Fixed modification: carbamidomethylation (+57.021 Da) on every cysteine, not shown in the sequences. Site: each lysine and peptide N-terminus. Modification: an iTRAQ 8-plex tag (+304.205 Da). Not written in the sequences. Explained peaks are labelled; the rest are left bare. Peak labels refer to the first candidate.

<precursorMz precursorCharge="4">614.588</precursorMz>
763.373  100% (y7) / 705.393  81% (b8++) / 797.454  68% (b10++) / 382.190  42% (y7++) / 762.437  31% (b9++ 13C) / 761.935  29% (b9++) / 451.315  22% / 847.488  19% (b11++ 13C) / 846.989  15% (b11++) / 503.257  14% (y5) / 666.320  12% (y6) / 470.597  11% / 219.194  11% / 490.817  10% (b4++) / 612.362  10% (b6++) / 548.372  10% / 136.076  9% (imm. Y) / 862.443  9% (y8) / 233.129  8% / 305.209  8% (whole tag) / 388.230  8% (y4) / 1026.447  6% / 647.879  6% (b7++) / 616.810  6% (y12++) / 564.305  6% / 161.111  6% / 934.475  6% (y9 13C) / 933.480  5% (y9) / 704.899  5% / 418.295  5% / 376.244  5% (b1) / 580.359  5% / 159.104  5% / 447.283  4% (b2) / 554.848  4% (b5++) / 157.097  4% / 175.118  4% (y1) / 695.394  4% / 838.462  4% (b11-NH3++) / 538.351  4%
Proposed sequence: AATKQDADIAVPYDAAAR - very high
Molecular formula: C93[13C]14H175N29[15N]2O34 | Calculated mass: 2454.3328 Da | Explained intensity: 82% | Backbone bonds with an ion: 14 of 17 | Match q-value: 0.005

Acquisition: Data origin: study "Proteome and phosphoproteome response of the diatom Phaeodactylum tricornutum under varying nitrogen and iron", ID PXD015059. Derived from Phaeodactylum tricornutum. Sample conditions: material: cells. The sample was digested using trypsin. For these measurements the instrument was LTQ Orbitrap Velos.